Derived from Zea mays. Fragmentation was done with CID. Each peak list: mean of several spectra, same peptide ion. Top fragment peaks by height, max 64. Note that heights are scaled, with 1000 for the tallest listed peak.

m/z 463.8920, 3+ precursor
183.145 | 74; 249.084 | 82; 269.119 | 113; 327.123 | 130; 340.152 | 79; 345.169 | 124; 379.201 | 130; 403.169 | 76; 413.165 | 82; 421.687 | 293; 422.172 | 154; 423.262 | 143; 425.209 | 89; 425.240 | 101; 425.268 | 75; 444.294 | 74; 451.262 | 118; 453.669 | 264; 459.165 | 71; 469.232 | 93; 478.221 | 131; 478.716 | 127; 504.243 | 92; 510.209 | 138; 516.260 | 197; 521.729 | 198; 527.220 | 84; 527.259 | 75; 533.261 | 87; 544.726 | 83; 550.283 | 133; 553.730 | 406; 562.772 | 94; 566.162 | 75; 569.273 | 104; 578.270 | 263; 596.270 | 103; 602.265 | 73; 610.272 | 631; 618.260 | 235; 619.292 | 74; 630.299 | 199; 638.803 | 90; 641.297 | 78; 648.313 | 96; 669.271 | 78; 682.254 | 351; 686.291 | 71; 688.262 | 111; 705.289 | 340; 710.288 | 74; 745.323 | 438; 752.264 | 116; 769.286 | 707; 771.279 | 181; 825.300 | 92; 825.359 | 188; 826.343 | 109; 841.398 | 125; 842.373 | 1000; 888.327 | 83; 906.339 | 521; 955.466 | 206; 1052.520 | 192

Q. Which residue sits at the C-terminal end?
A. It is lysine (K).

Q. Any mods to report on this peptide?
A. Yes. To report: carbamidomethylation on C9 and oxidation on M11.

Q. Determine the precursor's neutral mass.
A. It is 1388.654 Da, since (m/z − 1.00728) × 3 gives that value.

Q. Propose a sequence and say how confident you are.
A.
* GILSLHSGC(cam)NM(ox)GK 99%

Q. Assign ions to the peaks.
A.
ion	m/z
int SLHS	425.209
int LSLH	451.262
y8^2+	453.669
y9-CH4SO^2+	478.221
y9-CH4SO^2+ iso1	478.716
y9^2+	510.209
y10-CH4SO^2+	521.729
y10-H2O^2+	544.726
y10^2+	553.730
y11-CH4SO^2+	578.270
y11^2+	610.272
y6-CH4SO	618.260
y6	682.254
y7-CH4SO	705.289
y7-NH3	752.264
y7	769.286
y8-H2O	888.327
y8	906.339

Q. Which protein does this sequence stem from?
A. Phosphoenolpyruvate carboxykinase (ATP) (Q9SLZ0), residues 343 to 355.

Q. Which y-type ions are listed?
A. y6, y7, y8, y9, y10 and y11.

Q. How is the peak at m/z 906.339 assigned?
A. You are looking at y8 at m/z 906.339, which corresponds to the last 8 residues (HSGCNMGK), charge 1+.